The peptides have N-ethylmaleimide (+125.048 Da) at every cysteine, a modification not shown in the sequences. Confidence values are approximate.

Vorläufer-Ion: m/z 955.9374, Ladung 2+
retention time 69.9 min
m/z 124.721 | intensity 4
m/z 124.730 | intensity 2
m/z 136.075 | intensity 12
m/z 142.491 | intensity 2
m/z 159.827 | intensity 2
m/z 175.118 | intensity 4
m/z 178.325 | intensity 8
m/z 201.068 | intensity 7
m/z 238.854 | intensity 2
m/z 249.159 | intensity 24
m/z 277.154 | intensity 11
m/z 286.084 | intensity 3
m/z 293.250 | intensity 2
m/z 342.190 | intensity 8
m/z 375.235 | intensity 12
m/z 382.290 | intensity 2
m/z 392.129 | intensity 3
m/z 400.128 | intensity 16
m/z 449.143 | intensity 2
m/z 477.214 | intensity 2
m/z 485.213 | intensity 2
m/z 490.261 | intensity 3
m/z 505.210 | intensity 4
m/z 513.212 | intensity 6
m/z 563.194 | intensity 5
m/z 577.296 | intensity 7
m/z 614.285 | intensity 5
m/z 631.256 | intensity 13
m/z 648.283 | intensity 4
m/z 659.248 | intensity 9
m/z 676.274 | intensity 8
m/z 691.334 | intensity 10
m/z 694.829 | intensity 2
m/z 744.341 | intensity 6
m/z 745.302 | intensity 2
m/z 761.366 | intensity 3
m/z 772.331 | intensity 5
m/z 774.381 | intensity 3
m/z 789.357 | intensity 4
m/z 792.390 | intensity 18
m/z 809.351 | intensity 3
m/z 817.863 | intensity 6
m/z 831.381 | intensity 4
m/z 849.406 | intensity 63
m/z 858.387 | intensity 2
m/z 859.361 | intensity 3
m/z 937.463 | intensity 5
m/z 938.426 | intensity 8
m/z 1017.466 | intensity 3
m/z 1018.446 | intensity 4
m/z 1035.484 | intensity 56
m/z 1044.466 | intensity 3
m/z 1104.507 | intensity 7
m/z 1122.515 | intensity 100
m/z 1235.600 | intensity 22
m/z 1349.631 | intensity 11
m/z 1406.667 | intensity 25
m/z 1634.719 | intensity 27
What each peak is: 136.075: imm Y, 175.118: y1, 249.159: a2, 277.154: b2, 286.084: internal CG, 375.235: y3, 392.129: internal YC, 400.128: internal CGN, 477.214: a3, 490.261: y4, 505.210: b3, 513.212: internal CGNL, 563.194: internal YCGN, 577.296: y5, 648.283: a5, 659.248: b5-17, 676.274: b5, 691.334: y6, 694.829: y13-18^2+, 761.366: a6, 772.331: b6-17, 789.357: b6, 792.390: y7, 809.351: y14-17^2+, 817.863: y14^2+, 849.406: y8, 858.387: b7-18, 859.361: b7-17, 1017.466: y9-18, 1035.484: y9, 1044.466: b8-18, 1104.507: y10-18, 1122.515: y10, 1235.600: y11, 1349.631: y12, 1406.667: y13, 1634.719: y14
Suggested sequence: IYCGNLSWGTNSDSLR - 0.99
PTMs: only the fixed ones
Precursor mass error: -1.4 ppm
Intensity explained: 85%
Cleavages seen: 13 of 15
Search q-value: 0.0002
Neutral mass: 1909.860 Da
Residues the ladder does not order: I1-Y2, S14-L15

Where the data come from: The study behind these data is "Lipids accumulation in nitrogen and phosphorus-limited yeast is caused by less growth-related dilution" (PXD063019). Organisms in this study: Yarrowia lipolytica and Rhodotorula toruloides. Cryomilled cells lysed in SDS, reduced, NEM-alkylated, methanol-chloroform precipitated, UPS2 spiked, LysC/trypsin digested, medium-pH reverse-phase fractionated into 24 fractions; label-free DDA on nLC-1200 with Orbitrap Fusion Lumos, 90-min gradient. Sample details: strain: IFO0880; material: cells; method: label-free data-dependent acquisition, Orbitrap Fusion Lumos. The enzyme used for digestion was trypsin. The fragments were produced by HCD.